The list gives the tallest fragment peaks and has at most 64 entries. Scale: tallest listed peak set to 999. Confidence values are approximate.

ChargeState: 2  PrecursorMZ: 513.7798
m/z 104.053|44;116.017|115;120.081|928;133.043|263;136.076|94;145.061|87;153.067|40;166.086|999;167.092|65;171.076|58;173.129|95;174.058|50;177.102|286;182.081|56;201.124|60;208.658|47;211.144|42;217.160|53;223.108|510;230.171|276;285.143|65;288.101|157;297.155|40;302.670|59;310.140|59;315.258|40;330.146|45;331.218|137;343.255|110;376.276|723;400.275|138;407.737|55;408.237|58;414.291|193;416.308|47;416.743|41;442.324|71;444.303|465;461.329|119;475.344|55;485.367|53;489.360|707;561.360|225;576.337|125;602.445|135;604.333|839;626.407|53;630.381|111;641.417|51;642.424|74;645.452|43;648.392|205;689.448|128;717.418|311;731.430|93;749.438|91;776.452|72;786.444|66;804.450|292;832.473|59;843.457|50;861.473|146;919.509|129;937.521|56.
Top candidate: (+229.16)-TIC(+57.02)LSGF
Confidence: 0.99
Runners-up: -
Mods: a TMT 6/10/11-plex tag on the N-terminus and carbamidomethylation on C3
Elemental formula: C43[13C]4H76N9[15N]O13S
Monoisotopic mass: 1025.5419 Da
Precursor error: +3.1 ppm
Intensity explained: 53%
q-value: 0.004
Protein: Cathepsin D (Ctsd, P24268)
Protein's organism: Rattus norvegicus
Neutral mass: 1025.545 Da
Peptide ends: one end was not made by the enzyme
Peak identities:
m/z 104.053|44 (none);116.017|115 (none);120.081|928 (immonium F);133.043|263 (immonium C(cam));136.076|94 (none);145.061|87 (SG internal);153.067|40 (none);166.086|999 (y1);167.092|65 (none);171.076|58 (none);173.129|95 (LS-CO internal);174.058|50 (none);177.102|286 (none);182.081|56 (none);201.124|60 (LS internal);208.658|47 (none);211.144|42 (none);217.160|53 (none);223.108|510 (y2);230.171|276 (tag ion);285.143|65 (none);288.101|157 (none);297.155|40 (none);302.670|59 (none);310.140|59 (y3);315.258|40 (none);330.146|45 (none);331.218|137 (b1);343.255|110 (none);376.276|723 (none);400.275|138 (none);407.737|55 (none);408.237|58 (none);414.291|193 (none);416.308|47 (a2);416.743|41 (none);442.324|71 (none);444.303|465 (b2);461.329|119 (none);475.344|55 (none);485.367|53 (none);489.360|707 (none);561.360|225 (none);576.337|125 (a3);602.445|135 (none);604.333|839 (b3);626.407|53 (none);630.381|111 (none);641.417|51 (none);642.424|74 (none);645.452|43 (none);648.392|205 (none);689.448|128 (none);717.418|311 (b4);731.430|93 (none);749.438|91 (none);776.452|72 (a5);786.444|66 (b5-H2O);804.450|292 (b5);832.473|59 (none);843.457|50 (b6-H2O);861.473|146 (b6);919.509|129 (none);937.521|56 (none).

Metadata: The sample comes from Rattus norvegicus. Sample details: material: adenohypophysis; multiplexed conditions: negative control and GnRH (gonadorelin) treated. The peptides result from digestion with trypsin. Peptides were fragmented with HCD and the spectra were recorded on Q Exactive HF.